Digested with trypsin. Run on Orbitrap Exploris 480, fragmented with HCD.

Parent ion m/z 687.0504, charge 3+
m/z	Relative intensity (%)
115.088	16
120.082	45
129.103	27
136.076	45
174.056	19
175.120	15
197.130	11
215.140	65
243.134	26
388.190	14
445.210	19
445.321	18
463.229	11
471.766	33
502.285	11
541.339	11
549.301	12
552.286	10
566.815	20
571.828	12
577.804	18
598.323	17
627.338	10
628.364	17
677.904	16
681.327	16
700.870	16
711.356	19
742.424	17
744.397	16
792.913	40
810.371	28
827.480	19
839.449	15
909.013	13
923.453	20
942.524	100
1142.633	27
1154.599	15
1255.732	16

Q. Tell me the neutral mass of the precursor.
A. 2058.129 Da, the result of (m/z minus 1.00728) times 3.

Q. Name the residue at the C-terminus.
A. The residue is arginine (R).

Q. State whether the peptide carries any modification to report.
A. None to report.

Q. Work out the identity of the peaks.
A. 136.076 [Imm-Y], 175.120 [y1], 215.140 [a2], 243.134 [b2], 388.190 [b3-H2O], 445.210 [b4-H2O], 463.229 [b4], 471.766 [y8^2+], 502.285 [y4], 571.828 [y10^2+], 628.364 [y11^2+], 677.904 [y12^2+], 742.424 [y13^2+], 827.480 [y15^2+], 909.013 [y16^2+], 942.524 [y8], 1142.633 [y10], 1255.732 [y11]

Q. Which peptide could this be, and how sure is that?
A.
#1 EIYGLEVISIPTNKPMVR (prob. 99%)
Looks chimeric with: FFDKALIEREKPDMVIEEFTER/4 at m/z 686.36, with 552.286 [y4], 681.327 [y5], 810.371 [y6], 923.453 [y7]